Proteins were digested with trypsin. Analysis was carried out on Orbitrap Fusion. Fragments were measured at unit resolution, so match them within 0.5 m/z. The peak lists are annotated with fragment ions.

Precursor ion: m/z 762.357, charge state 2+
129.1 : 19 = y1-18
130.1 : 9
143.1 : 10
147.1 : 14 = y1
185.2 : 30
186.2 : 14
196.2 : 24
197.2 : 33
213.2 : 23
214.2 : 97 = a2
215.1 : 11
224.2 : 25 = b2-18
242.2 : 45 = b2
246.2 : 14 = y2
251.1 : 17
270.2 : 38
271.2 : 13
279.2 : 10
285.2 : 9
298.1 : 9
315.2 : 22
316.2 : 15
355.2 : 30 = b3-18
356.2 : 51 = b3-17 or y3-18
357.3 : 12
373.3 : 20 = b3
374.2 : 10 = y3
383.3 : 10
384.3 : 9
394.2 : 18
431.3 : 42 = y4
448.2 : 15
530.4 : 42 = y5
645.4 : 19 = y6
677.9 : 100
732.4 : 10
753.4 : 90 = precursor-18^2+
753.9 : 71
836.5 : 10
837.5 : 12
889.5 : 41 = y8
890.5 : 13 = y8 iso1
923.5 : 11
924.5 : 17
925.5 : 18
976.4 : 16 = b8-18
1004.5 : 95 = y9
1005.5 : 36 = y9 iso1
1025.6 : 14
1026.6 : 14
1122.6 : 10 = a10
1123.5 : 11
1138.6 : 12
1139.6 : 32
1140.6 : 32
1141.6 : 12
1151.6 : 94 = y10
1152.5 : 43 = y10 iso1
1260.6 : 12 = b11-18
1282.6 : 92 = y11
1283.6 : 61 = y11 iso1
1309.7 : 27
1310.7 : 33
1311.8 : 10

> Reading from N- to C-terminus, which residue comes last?
K, that is, lysine.

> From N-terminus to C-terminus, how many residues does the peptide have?
Residues: 13.

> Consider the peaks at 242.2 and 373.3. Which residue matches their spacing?
Delta = 131.1; match: methionine (M) (residue mass 131.0).

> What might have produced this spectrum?
QIMFDEDDVGQVK
How sure: very strong
Lower-ranked matches: none